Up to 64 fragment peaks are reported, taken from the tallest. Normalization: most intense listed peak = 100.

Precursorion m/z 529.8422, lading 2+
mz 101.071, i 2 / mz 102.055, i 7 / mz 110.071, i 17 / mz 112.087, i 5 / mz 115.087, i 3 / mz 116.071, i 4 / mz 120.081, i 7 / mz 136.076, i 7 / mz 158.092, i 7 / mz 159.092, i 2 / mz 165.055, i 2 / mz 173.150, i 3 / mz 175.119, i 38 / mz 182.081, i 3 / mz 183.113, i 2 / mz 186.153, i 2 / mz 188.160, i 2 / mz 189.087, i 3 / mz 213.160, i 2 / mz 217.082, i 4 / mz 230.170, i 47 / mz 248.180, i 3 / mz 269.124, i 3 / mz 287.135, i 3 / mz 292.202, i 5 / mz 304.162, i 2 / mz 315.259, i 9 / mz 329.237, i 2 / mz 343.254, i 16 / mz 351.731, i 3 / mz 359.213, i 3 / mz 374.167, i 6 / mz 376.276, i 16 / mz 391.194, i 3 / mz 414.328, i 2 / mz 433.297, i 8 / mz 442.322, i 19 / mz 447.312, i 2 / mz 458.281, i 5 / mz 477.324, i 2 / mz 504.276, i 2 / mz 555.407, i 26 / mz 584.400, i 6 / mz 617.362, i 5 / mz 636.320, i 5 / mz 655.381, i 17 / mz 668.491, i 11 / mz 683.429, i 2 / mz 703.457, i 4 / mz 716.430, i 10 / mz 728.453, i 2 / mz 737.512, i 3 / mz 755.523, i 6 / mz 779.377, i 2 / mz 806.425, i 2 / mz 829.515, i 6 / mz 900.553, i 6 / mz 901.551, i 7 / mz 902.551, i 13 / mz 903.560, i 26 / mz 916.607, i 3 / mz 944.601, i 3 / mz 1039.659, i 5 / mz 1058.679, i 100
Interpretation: (+229.16)-LVLLSER, probability 99%
Calculated mass: 1057.6698 Da
Share of listed intensity explained: 59%
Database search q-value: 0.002
Measured neutral mass: 1057.670 Da
Order not fixed by the main ion series: none
Marked peaks: 175.119 y1 +R, 304.162 y2 +E, 391.194 y3 +S, 504.276 y4 +L, 617.362 y5 +L, 716.430 y6 +V, 343.254 b1 +(+229.16)-L, 442.322 b2 +V, 555.407 b3 +L, 668.491 b4 +L, 755.523 b5 +S, 158.092 y1-NH3, 287.135 y2-NH3, 374.167 y3-NH3, 737.512 b5-H2O, 315.259 a1, 414.328 a2, 1058.679 p, 102.055 imm E, 112.087 imm R-NH3, 230.170 whole tag

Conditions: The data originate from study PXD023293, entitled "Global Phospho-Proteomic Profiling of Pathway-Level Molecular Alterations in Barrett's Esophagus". Organism: Homo sapiens. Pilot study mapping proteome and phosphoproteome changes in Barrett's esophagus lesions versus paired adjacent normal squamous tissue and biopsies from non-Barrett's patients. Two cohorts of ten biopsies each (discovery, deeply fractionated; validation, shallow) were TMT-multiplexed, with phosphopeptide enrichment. Recorded for this sample: material: esophageal biopsy; multiplexed: Barrett's esophagus, paired adjacent normal and non-Barrett's control biopsies. The protein sample was treated with trypsin for digestion. Analysis was carried out on Q Exactive HF-X. Where isotope peaks gave a fragment's charge, it was converted to its singly charged m/z.